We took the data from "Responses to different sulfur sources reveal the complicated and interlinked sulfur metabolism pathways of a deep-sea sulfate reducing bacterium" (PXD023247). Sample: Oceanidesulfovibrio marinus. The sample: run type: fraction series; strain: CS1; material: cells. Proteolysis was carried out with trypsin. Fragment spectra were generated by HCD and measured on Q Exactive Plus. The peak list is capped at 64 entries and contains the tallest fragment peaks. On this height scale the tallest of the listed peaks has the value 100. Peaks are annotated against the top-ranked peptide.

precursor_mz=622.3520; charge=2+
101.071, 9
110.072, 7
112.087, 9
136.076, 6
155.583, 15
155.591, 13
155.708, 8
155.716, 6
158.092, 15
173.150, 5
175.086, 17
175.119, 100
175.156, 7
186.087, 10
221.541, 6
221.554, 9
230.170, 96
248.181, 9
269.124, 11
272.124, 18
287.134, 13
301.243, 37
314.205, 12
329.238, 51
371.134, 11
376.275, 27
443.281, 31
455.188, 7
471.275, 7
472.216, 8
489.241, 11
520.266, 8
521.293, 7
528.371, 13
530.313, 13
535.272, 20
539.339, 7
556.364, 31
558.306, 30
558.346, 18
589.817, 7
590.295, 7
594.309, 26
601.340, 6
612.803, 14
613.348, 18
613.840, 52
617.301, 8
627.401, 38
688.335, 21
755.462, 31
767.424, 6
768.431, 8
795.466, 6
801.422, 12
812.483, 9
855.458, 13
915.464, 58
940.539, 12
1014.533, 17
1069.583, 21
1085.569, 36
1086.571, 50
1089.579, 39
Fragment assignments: y(1) (175.119), cleaved tag (230.170), y(8) (915.464), precursor-NH3²⁺ (613.840), b(1) (329.238), b(4) (627.401), a(1) (301.243), b(5) (755.462), b(3) (556.364), b(2) (443.281), b(8) (1069.583), y(6) (688.335), precursor-H2O²⁺ (613.348), y(1)-NH3 (158.092), a(3) (528.371), y(2)-NH3 (287.134), y(7) (801.422), b(7) (940.539), y(4) (489.241), QG internal (186.087), b(6) (812.483), R-NH3 immonium (112.087), Q immonium (101.071), y(4)-NH3 (472.216), y(5) (617.301), b(3)-NH3 (539.339)
Matches:
1) [+229.1629]-VNLAQGQER (confident, 99%)
Formula: C49[13C]4H91N16[15N]O17 | Theoretical neutral mass: 1242.6883 Da | Intensity explained: 58% | Cleavages seen: 8 of 8 | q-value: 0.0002 | From protein: Phenylalanine--tRNA ligase beta subunit (pheT, A0ABX6NKZ4) | Protein positions: 569-577 | Neutral mass: 1242.689 Da | Residues the ladder does not order: none